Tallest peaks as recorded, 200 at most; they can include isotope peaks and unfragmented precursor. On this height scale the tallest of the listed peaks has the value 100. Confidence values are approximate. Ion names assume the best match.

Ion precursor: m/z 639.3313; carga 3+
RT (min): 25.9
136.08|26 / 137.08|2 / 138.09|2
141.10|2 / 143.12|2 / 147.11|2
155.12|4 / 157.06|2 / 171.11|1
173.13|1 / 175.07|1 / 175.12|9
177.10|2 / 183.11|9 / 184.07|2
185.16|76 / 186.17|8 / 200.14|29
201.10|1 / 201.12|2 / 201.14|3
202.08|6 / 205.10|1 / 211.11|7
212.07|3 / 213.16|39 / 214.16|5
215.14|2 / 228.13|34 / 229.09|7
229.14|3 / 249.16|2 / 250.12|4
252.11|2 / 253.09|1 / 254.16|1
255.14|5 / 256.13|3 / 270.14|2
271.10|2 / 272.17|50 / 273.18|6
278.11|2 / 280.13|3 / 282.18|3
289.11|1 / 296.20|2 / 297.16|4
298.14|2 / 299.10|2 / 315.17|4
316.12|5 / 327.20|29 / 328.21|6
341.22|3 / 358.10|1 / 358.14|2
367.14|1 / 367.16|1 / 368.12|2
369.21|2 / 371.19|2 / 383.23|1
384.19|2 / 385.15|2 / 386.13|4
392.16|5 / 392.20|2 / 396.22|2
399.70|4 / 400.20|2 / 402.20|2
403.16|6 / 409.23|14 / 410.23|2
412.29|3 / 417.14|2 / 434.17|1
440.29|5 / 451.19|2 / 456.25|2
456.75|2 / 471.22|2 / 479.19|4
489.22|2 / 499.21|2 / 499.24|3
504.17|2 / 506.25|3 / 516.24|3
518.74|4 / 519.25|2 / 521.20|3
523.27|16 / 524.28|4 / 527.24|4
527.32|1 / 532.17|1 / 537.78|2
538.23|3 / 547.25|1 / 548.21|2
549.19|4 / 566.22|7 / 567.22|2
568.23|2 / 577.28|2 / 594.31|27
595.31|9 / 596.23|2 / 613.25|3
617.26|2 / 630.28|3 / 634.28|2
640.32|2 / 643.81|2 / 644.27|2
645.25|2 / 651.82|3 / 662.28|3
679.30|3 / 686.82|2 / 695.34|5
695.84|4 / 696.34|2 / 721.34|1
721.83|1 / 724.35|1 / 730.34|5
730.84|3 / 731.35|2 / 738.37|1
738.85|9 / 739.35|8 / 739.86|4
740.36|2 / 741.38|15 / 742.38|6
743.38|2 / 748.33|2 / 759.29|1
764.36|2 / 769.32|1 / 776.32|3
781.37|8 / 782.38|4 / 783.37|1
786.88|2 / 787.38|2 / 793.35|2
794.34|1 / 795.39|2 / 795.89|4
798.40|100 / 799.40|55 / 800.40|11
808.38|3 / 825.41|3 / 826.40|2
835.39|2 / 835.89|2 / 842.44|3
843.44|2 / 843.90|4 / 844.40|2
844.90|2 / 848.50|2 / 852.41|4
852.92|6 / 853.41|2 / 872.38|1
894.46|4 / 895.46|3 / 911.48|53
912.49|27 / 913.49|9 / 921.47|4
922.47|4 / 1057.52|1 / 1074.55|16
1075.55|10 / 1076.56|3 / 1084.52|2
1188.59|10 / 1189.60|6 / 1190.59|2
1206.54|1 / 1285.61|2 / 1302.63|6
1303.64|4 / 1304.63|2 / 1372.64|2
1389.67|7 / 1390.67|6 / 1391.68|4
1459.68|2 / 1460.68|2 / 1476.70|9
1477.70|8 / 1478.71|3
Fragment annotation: 175.12: y(1), 272.17: y(2), 409.23: y(3), 523.27: y(4), 594.31: y(5), 741.38: y(6), 371.19: y(6)^2, 798.40: y(7), 399.70: y(7)^2, 911.48: y(8), 456.25: y(8)^2, 1074.55: y(9), 537.78: y(9)^2, 1188.59: y(10), 1302.63: y(11), 651.82: y(11)^2, 1389.67: y(12), 695.34: y(12)^2, 1476.70: y(13), 738.85: y(13)^2, 795.39: y(14)^2, 852.41: y(15)^2, 213.16: b(2), 327.20: b(3), 440.29: b(4), 527.32: b(5), 842.44: b(8), 254.16: y(2)-18, 255.14: y(2)-17, 392.20: y(3)-17, 506.25: y(4)-17, 577.28: y(5)-17, 724.35: y(6)-17, 781.37: y(7)-17, 894.46: y(8)-17, 1057.52: y(9)-17, 1285.61: y(11)-17, 1372.64: y(12)-17, 686.82: y(12)-17^2, 1459.68: y(13)-17, 730.34: y(13)-17^2, 786.88: y(14)-17^2, 843.90: y(15)-17^2, 825.41: b(8)-17, 185.16: a(2), 412.29: a(4), 143.12: LG-28 internal, 157.06: SS-18 internal, 171.11: LG internal, 173.13: LS-28 internal, 175.07: SS internal, 177.10: GF-28 internal, 183.11: LS-18 internal, 184.07: SN-18 internal, 200.14: LN-28 internal, 201.10: NN-28 internal, 201.12: LS internal, 202.08: SN internal, 205.10: GF internal, 228.13: LN internal, 229.09: NN internal, 250.12: NY-28 internal, 252.11: NH internal, 271.10: SSN-18 internal, 278.11: NY internal, 289.11: SSN internal, 297.16: NLS-18 internal, 315.17: NLS internal, 316.12: SNN internal, 341.22: LNL internal, 392.16: NNY internal, 402.20: NLSS internal, 403.16: SSNN internal, 479.19: SNNY internal, 136.08: imm. Y, 137.08: imm. Y+i, 186.17: a(2)+i, 201.14: LN-28 internal+i, 214.16: b(2)+i, 229.14: LN internal+i, 273.18: y(2)+i, 328.21: b(3)+i, 400.20: y(7)^2+i, 410.23: y(3)+i, 456.75: y(8)^2+i, 524.28: y(4)+i, 595.31: y(5)+i, 695.84: y(12)^2+i, 696.34: y(12)^2+2i, 730.84: y(13)-17^2+i, 731.35: y(13)-17^2+2i, 739.35: y(13)^2+i, 739.86: y(13)^2+2i, 740.36: y(13)^2+3i, 742.38: y(6)+i, 743.38: y(6)+2i, 782.38: y(7)-17+i, 783.37: y(7)-17+2i, 787.38: y(14)-17^2+i, 799.40: y(7)+i, 800.40: y(7)+2i, 843.44: b(8)+i, 844.40: y(15)-17^2+i, 844.90: y(15)-17^2+2i, 852.92: y(15)^2+i, 853.41: y(15)^2+2i, 895.46: y(8)-17+i, 912.49: y(8)+i, 913.49: y(8)+2i, 1075.55: y(9)+i, 1076.56: y(9)+2i, 1189.60: y(10)+i, 1190.59: y(10)+2i, 1303.64: y(11)+i, 1304.63: y(11)+2i, 1390.67: y(12)+i, 1391.68: y(12)+2i, 1460.68: y(13)-17+i, 1477.70: y(13)+i, 1478.71: y(13)+2i
ID: VLNLSSNNYLGFANHPR (strong); VINLSSNNYLGFANHPR (very weak)
Mods: none
Formula: C85H130N26O25
Precursor mass error: +1.1 ppm
Bonds covered: 15 of 16
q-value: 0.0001

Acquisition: Sample details: organism: SEM1b microbial consortium (Ruminiclostridium thermocellum, Coprothermobacter proteolyticus, Methanothermobacter thermautotrophicus and others); material: cells from culture; medium: spruce cellulose medium; time: 13 h. Proteolysis: trypsin. The mass spectrometer used was Q Exactive, with HCD as the fragmentation method.